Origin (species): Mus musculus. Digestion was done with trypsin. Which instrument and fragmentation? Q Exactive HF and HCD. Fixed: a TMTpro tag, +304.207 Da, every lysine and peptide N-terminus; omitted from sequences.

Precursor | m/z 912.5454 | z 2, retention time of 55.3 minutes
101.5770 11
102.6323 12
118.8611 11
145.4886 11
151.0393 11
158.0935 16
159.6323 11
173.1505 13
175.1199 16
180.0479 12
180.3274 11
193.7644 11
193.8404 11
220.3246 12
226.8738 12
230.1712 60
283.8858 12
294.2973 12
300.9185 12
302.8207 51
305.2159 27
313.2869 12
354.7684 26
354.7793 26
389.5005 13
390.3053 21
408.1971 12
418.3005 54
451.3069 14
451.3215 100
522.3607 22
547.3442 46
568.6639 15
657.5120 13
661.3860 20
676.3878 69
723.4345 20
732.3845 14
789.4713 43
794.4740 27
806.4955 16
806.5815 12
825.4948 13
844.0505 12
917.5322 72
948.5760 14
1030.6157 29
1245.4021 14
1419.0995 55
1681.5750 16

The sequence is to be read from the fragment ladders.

The precursor sits at m/z 912.5454 with charge 2+, so the neutral mass is 1823.076 Da.

y fragments, read from the C-terminus, starting with one water and one proton (19.018):
y1 451.3215: +432.3037 = K(+304.21)
y2 522.3607: +71.0392 = A
y4 723.4345: +201.0738 = a gap that fits N + S (order open)
y5 794.4740: +71.0395 = A
From: last y ion; to: whole peptide (MH+); difference: 1029.61 = unidentified residues

For the b series, read from the N-terminus and start from a proton (1.007):
b1 418.3005: +417.2932 = L/I with the terminal +304.21
b2 547.3442: +129.0437 = E
b3 676.3878: +129.0436 = E
b4 789.4713: +113.0835 = L/I
b5 917.5322: +128.0609 = Q
b6 1030.6157: +113.0835 = L/I

Putting the steps together: LEELQLA(201.0738 Da)AK. This is not a full sequence. Read L as L or I.

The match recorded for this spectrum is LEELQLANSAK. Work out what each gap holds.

201.0738 = NS (calculated 201.075)
Calculated mass 1823.065 Da; observed 1823.076 Da.

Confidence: 0.99
Annotated peaks: 305.2159 is cleaved tag; 390.3053 is a1; 418.3005 is b1; 451.3215 is y1; 522.3607 is y2; 547.3442 is b2; 676.3878 is b3; 723.4345 is y4; 789.4713 is b4; 794.4740 is y5; 917.5322 is b5; 1030.6157 is b6